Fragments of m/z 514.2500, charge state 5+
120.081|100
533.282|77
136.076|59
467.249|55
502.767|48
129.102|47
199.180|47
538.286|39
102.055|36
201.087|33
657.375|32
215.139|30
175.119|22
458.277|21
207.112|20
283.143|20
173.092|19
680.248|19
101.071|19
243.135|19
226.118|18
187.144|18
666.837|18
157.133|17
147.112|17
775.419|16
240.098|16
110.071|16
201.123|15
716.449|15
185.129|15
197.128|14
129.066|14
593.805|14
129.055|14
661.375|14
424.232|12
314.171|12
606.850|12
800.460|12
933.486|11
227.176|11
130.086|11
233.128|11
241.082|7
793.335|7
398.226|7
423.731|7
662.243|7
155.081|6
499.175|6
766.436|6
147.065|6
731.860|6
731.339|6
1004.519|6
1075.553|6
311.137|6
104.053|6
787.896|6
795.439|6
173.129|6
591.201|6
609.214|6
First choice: YSN[Deamidated]DGAALAELEEQAASANKPNFR
Estimated probability: 60%
Other possibilities: YSNDGAALAELEEQAASANKPNFR isolated at M+1 30%
The extra dalton could be deamidation or an isotope peak.
Protein match: A-kinase anchor protein 4 (AKAP4, Q5JQC9); Measured neutral mass: 2566.214 Da
Peaks accounted for, taking the likeliest candidate: 120.081 is immonium F | 533.282 is y4 | 136.076 is immonium Y | 467.249 is y8++ | 502.767 is y9++ | 538.286 is y10++ | 102.055 is immonium E | 201.087 is int. AE | 215.139 is int. EL-CO | 175.119 is y1 | 173.092 is int. AE-CO | 680.248 is b7 | 101.071 is immonium Q | 243.135 is int. EL | 666.837 is y12++ | 157.133 is int. AL-CO | 775.419 is y6 | 185.129 is int. AL | 129.066 is int. GA | 593.805 is y11-NH3++ | 661.375 is y5 | 314.171 is int. LAE | 933.486 is y8 | 793.335 is b8 | 423.731 is y7++ | 662.243 is b7-H2O | 1004.519 is y9 | 1075.553 is y10 | 787.896 is y14++ | 591.201 is b6-H2O | 609.214 is b6

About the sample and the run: Biological source: Homo sapiens. The sample: material: ejaculated spermatozoa. Enzyme used for proteolysis: trypsin. Fragmentation was done with HCD.